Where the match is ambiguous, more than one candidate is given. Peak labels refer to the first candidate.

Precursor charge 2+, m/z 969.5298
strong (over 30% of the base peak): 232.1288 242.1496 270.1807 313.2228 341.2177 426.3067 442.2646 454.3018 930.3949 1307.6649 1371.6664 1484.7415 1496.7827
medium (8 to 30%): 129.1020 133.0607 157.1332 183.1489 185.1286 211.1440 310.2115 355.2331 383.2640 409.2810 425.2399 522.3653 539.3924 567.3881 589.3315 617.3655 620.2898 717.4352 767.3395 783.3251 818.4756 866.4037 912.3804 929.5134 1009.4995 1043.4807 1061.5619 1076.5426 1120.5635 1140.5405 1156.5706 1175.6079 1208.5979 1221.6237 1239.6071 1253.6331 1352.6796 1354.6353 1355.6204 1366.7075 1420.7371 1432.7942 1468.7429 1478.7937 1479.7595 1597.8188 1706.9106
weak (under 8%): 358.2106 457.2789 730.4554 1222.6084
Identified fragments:
- 133.0607: y1
- 157.1332: a2
- 183.1489: internal PI-CO
- 185.1286: b2
- 211.1440: internal PI
- 232.1288: y2
- 242.1496: b3
- 270.1807: internal IGV
- 310.2115: internal PIV
- 313.2228: a4
- 341.2177: b4
- 358.2106: internal QTK
- 383.2640: internal IGVL
- 425.2399: y4-NH3
- 426.3067: a5
- 442.2646: y4
- 454.3018: b5
- 457.2789: internal FPIV
- 539.3924: a6
- 567.3881: b6
- 589.3315: y5
- 717.4352: y6
- 730.4554: b7
- 818.4756: y7
- 929.5134: y8-NH3
- 1061.5619: y9
- 1120.5635: b10
- 1208.5979: y10
- 1221.6237: b11
- 1307.6649: y11-CH4SO
- 1354.6353: y11-NH3
- 1371.6664: y11
- 1420.7371: y12-CH4SO
- 1479.7595: b13-NH3
- 1484.7415: y12
- 1496.7827: b13
- 1597.8188: y13
- 1706.9106: b15
ID: AIGVLIYM[Oxidation]DQTKFPIVN (prob. 99%)
Formula: C90H144N20O25S
Precursor error: +6.1 ppm
Matched intensity: 72%
Bonds covered: 13 of 16
Source protein: Transferrin receptor protein 1 (TFRC, P02786)
Location: 276-292
Taxon: Homo sapiens
Order not shown by the fragments: A1-I2, D9-Q10, P14-I15

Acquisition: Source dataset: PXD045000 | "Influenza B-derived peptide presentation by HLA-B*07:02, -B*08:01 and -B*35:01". Species sampled: Homo sapiens. Experimental condition: strain: C1R.B*35:01; material: B-lymphoblastoid cells; genotype: transfected with HLA-B*35:01; treatment: uninfected; extract: HLA class I peptides immunopurified with W6/32 antibody; fraction: pool 8. Keep in mind that nobody digested this sample with a protease before measuring it. The instrument used was Q Exactive.